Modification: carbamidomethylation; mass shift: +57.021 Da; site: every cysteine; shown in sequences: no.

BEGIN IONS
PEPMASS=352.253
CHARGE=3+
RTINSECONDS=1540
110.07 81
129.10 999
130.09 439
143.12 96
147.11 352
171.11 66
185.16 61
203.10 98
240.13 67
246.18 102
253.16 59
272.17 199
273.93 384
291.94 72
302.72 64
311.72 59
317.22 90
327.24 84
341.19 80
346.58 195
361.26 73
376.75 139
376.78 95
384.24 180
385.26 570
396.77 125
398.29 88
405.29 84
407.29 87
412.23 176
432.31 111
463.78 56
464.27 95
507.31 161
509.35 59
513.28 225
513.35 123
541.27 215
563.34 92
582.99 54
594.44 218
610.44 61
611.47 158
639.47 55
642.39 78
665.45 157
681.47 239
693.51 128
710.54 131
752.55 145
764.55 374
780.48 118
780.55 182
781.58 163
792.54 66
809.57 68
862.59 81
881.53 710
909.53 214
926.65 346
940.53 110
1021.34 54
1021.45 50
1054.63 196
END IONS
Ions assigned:
| m/z | ion |
|---|---|
| 147.11 | y1 |
| 246.18 | y2 |
| 317.22 | y3 |
| 407.29 | y7²⁺ |
| 926.65 | y8 |
| 398.29 | b3 |
| 639.47 | b5 |
| 809.57 | b7 |
| 405.29 | b7²⁺ |
| 129.10 | y1-H2O |
| 130.09 | y1-NH3 |
| 509.35 | b4-NH3 |
| 311.72 | b5-NH3²⁺ |
| 361.26 | b6-NH3²⁺ |
| 792.54 | b7-NH3 |
| 396.77 | b7-NH3²⁺ |
| 611.47 | a5 |
| 781.58 | a7 |
| 346.58 | precursor-NH3³⁺ |
Possible peptides:
  KIRKLVAVK: almost certain, 99%
Mods: none
Chemical formula: C49H95N15O10
Monoisotopic mass: 1053.7386 Da
Explained intensity: 34%
Bonds covered: 7 of 8
Protein match: Mixed lineage kinase domain-like protein (MLKL, Q8NB16)
Residues: 419-427
Organism: Homo sapiens
Precursor neutral mass: 1053.737 Da
Stretches of unproven order: K4-L5

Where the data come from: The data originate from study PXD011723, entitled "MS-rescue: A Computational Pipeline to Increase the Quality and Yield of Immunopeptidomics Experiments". The sample was obtained from Homo sapiens. Enzyme: none (no digestion step). For these measurements the instrument was Orbitrap Fusion Lumos.